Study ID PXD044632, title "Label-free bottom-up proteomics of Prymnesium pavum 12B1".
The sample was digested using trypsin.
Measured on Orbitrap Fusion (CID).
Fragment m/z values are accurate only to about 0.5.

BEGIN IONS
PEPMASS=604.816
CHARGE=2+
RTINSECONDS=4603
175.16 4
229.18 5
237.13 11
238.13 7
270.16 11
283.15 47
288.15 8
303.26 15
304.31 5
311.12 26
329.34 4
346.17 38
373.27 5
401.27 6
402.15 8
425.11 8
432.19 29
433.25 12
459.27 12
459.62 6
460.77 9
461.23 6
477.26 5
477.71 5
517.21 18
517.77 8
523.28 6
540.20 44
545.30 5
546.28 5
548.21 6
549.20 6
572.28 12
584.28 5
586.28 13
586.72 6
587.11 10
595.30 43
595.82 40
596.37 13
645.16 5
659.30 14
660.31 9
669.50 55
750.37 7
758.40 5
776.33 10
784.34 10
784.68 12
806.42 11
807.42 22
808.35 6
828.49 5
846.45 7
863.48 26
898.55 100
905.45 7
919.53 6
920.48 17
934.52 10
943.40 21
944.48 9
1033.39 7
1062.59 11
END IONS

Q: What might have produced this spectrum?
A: YFNDPLIAQK
Conf.: very strong, 99%

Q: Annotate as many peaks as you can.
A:
346.17 y3
459.27 y4
572.28 y5
669.50 y6
784.34 y7
898.55 y8
311.12 b2
425.11 b3
540.20 b4
750.37 b6
863.48 b7
934.52 b8
1062.59 b9
846.45 b7-NH3
283.15 a2
595.82 p-H2O(2+)

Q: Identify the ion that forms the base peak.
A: The signal at m/z 898.55 corresponds to y8, namely the last 8 residues (NDPLIAQK), charge 1+.

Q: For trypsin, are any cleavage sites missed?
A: No missed sites.

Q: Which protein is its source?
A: RNA helicase (AB1Y20_000349, A0AB34K638), residues 307 to 316.

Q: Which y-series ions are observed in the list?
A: y3, y4, y5, y6, y7 and y8.